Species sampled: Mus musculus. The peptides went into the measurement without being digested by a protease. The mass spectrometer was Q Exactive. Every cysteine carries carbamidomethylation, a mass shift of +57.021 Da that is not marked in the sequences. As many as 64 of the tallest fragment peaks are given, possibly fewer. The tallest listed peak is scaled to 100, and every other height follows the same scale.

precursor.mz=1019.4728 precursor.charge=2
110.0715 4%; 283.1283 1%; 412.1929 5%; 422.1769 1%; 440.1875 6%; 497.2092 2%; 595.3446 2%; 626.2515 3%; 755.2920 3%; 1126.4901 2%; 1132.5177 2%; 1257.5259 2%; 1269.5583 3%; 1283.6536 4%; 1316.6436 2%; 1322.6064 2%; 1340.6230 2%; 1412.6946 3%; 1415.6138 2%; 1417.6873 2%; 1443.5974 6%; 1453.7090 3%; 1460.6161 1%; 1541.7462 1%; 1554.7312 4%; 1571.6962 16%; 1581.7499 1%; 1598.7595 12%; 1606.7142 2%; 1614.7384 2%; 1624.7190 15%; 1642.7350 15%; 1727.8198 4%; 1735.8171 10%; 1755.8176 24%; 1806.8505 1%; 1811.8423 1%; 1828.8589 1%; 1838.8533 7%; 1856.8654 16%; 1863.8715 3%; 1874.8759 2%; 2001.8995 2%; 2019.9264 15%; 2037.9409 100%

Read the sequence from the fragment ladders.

Given a precursor m/z of 1019.4728 and a charge of 2+, the neutral mass equals 2036.931 Da.

y series, C-terminal end first, starting from the mass of water plus a proton (19.018):
y2 283.1283: +264.1105 = perhaps T + Y (order unknown)
y 595.3446: +312.2163 = maybe R + R
y 1283.6536: +688.3090 = residues not identified by this step
y 1412.6946: +129.0410 = E
y 1541.7462: +129.0516 = E
y 1598.7595: +57.0133 = G
y 1735.8171: +137.0576 = H
y 1806.8505: +71.0334 = A
y 1863.8715: +57.0210 = G
From the last y ion to the intact peptide (MH+): 174.07 = maybe S + S

From a start of one proton (1.007), the b ions read from the N-terminal end:
b 440.1875: +439.1802 = residues not identified by this step
b 497.2092: +57.0217 = G
b 626.2515: +129.0423 = E
b 755.2920: +129.0405 = E
b 1126.4901: +371.1981 = residues not identified by this step
b 1257.5259: +131.0358 = M
b 1443.5974: +186.0715 = W
b 1571.6962: +128.0988 = K
b 1642.7350: +71.0388 = A
b 1755.8176: +113.0826 = L/I
b 1856.8654: +101.0478 = T
The last b ion falls 163.06 short of MH+ minus water, which corresponds to Y

From these steps alone: <174.07>GAHGEE<371.1981>MWKALTY. Each L may be isoleucine.

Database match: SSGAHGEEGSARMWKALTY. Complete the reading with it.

174.07 Da is SS, whose residues add up to 174.064.
371.1981 Da is GSAR, whose residues add up to 371.192.
Calculated mass 2036.937 Da; observed 2036.931 Da.

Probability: 0.99
Fragment matches:
- 110.0715: imm(H)
- 283.1283: y(2)
- 412.1929: a(5)
- 422.1769: b(5)-H2O
- 440.1875: b(5)
- 497.2092: b(6)
- 595.3446: y(5)
- 626.2515: b(7)
- 755.2920: b(8)
- 1126.4901: b(12)
- 1257.5259: b(13)
- 1283.6536: y(11)
- 1412.6946: y(12)
- 1415.6138: a(14)
- 1443.5974: b(14)
- 1541.7462: y(13)
- 1571.6962: b(15)
- 1598.7595: y(14)
- 1614.7384: a(16)
- 1624.7190: b(16)-H2O
- 1642.7350: b(16)
- 1727.8198: a(17)
- 1735.8171: y(15)
- 1755.8176: b(17)
- 1806.8505: y(16)
- 1838.8533: b(18)-H2O
- 1856.8654: b(18)
- 1863.8715: y(17)
- 2037.9409: parent